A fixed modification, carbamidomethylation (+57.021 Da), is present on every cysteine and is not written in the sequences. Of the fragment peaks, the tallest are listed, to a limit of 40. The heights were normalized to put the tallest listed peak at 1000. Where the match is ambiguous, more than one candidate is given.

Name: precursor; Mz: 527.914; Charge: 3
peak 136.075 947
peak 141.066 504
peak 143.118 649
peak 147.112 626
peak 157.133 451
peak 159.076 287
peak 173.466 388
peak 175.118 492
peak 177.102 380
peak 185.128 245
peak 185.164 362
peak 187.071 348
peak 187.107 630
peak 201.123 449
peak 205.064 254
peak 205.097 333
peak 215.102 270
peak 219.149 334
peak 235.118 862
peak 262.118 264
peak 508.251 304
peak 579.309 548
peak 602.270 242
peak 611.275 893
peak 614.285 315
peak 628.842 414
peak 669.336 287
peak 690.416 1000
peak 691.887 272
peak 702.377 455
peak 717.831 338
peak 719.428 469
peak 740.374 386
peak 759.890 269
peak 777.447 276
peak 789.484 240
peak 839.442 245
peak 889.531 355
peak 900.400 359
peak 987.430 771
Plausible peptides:
1. FGGVPHSGFGMGFER: 99%
Elemental formula: C72H100N20O19S; Share of listed intensity explained: 25%; Cleavages seen: 8 of 14; Precursor neutral mass: 1580.720 Da; Order taken from the database: P5-H6, G8-M11, G12-E14
Annotation: 175.118 y1; 177.102 a2; 205.097 b2; 262.118 b3; 508.251 y4; 602.270 y11-H2O^2+; 611.275 y11^2+; 717.831 y14^2+; 900.400 y8; 987.430 y9

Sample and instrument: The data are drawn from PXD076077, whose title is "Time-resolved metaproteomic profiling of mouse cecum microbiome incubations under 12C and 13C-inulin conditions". Proteins were digested with trypsin. The mass spectrometer used was Orbitrap Fusion, with HCD as the fragmentation method.